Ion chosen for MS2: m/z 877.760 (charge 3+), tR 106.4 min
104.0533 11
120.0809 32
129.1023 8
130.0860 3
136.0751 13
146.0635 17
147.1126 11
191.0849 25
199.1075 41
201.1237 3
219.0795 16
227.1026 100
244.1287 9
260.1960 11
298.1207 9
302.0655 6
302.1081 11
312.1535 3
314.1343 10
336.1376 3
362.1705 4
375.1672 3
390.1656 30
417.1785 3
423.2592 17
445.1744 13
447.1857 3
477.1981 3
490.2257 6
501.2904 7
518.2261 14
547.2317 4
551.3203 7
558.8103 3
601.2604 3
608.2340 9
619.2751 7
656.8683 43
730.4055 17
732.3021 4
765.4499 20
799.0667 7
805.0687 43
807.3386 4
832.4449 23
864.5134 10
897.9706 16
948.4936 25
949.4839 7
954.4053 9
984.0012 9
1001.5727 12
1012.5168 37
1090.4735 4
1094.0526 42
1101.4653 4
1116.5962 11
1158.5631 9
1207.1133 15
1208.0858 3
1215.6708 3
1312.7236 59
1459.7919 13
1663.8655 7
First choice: MSPEYGATMGFFPVDHVTLQYLK (99%)
Modifications: none
Molecular formula: C122H179N27O34S2
Theoretical neutral mass: 2630.2549 Da
Explained intensity: 89%
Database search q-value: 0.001
Observed mass: 2630.258 Da
Residues whose order the peaks leave open: M1-S2, G10-F11, T18-L19
Peak identities:
- 104.0533: imm(M)
- 120.0809: imm(F)
- 129.1023: y1-H2O
- 130.0860: y1-NH3
- 136.0751: imm(Y)
- 147.1126: y1
- 191.0849: a2
- 199.1075: int(PE-CO)
- 201.1237: int(VT)
- 219.0795: b2
- 227.1026: int(PE)
- 260.1960: y2
- 298.1207: b3-H2O
- 312.1535: int(PVD)
- 314.1343: int(SPE)
- 336.1376: int(MGF)
- 390.1656: int(PEY)
- 417.1785: a4
- 423.2592: y3
- 445.1744: b4
- 447.1857: int(PEYG)
- 477.1981: int(SPEY)
- 501.2904: y8++
- 518.2261: int(PEYGA)
- 551.3203: y4
- 558.8103: y9++
- 608.2340: b5
- 619.2751: int(PEYGAT)
- 656.8683: y11++
- 730.4055: y12++
- 765.4499: y6
- 805.0687: y21+++
- 832.4449: y14++
- 864.5134: y7
- 897.9706: y15++
- 948.4936: y16++
- 984.0012: y17++
- 1001.5727: y8
- 1012.5168: y18++
- 1094.0526: y19++
- 1116.5962: y9
- 1158.5631: y20++
- 1207.1133: y21++
- 1215.6708: y10
- 1312.7236: y11
- 1459.7919: y12
- 1663.8655: y14

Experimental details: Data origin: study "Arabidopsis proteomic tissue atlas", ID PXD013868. Organism: Arabidopsis thaliana. Sample details: strain: Columbia-0; genotype: wild type. The digest was prepared with trypsin. Instrument: Q Exactive HF; fragmentation: HCD.